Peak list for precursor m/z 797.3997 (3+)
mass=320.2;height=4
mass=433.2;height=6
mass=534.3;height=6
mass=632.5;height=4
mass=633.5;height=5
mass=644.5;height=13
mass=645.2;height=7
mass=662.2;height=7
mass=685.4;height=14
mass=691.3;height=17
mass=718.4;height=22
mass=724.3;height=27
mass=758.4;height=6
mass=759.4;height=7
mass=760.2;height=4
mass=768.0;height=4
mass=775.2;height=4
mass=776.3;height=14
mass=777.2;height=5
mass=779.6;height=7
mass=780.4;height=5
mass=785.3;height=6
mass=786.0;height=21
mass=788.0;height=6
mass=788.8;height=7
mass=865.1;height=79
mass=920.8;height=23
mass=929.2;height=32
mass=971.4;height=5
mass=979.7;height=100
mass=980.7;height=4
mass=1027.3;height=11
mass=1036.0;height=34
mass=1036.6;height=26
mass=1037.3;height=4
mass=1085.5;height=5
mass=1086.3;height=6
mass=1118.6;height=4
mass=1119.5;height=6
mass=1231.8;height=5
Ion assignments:
  785.3 y7
  644.5 y11²⁺
  759.4 y13²⁺
  865.1 y15²⁺
  929.2 y16²⁺
  979.7 y17²⁺
  1036.0 y18²⁺
  691.3 y18³⁺
  724.3 y19³⁺
  320.2 b3
  433.2 b4
  534.3 b5
  662.2 b6
  776.3 b7
  971.4 b9-NH3
  1027.3 y18-NH3²⁺ or y18-H2O²⁺
  777.2 b7 M+1
ID: GYVLTQNPDDAHFM[+15.9949]LQANVLK
Probability correct: 90%
Mods: oxidation on M14
Elemental formula: C106H164N28O33S
Mass error: +1.5 ppm
Intensity explained: 65%
Bond coverage: 9 of 20
Neutral mass: 2389.177 Da

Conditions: Organisms in this study: Bathymodiolus thermophilus and Bathymodiolus azoricus. Conditions of this sample: material: gill tissue. Enzymatic digestion was performed using trypsin. Fragment masses are of low resolution, good to about 0.5 m/z.